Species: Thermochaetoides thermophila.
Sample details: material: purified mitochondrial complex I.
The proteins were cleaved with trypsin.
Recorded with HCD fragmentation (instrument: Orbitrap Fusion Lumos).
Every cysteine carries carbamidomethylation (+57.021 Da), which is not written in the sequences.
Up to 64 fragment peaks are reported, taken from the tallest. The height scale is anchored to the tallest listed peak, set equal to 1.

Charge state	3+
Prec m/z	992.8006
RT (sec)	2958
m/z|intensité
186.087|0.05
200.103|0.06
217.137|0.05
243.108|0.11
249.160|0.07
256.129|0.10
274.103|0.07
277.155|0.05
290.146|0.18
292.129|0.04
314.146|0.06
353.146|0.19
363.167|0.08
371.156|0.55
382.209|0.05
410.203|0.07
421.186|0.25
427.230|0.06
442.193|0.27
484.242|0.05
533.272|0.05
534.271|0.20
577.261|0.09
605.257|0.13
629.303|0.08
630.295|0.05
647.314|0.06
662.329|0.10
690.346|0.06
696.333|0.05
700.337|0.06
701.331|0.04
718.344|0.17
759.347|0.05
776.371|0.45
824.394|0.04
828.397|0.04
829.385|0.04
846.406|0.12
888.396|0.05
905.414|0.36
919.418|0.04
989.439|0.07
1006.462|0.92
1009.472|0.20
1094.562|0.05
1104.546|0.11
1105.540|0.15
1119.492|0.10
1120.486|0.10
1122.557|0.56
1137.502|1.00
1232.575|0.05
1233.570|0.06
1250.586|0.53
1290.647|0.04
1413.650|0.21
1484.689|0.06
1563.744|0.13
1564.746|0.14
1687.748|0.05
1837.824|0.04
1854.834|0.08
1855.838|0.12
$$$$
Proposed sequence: GQGALGYAQYLPASDAYLMTENQLMDR
Match probability: 0.99
Chemical formula: C129H198N34O43S2
Precursor mass error: +0.2 ppm
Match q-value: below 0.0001
Protein: Mitochondrial respiratory chain complexes assembly protein rca1-like protein (CTHT_0029080, G0S820)
Precursor neutral mass: 2975.380 Da
Stretches of unproven order: G1-Q2, G6-Y7, A8-Q9, P12-A13, S14-D15, D26-R27
Fragment ions: y2 (290.15), y3 (421.19), y4 (534.27), y5 (662.33), y6 (776.37), y7 (905.41), y8 (1006.46), y9 (1137.50), y10 (1250.59), y11 (1413.65), y12 (1484.69), y16 (1854.83), b2 (186.09), b3 (243.11), b4 (314.15), b5 (427.23), b7 (647.31), b9 (846.41), b10 (1009.47), b11 (1122.56), b13 (1290.65), b16 (1563.74), y6-NH3 (759.35), y8-NH3 (989.44), y9-H2O (1119.49), y10-H2O (1232.58), y10-NH3 (1233.57), y16-NH3 (1837.82), b5-NH3 (410.20), b7-H2O (629.30), b8-H2O (700.34), b8-NH3 (701.33), b9-H2O (828.40), b9-NH3 (829.39), b11-H2O (1104.55), b11-NH3 (1105.54), a11 (1094.56), int(AQ) (200.10), int(YL-CO) (249.16), int(PAS) (256.13), int(ASD) (274.10), int(YL) (277.16), int(QY) (292.13), int(YAQ) (363.17), int(PASD) (371.16), int(PASDA) (442.19), int(PASDAY) (605.26), y9-H2O 13C (1120.49), b16 13C (1564.75), y16 13C (1855.84)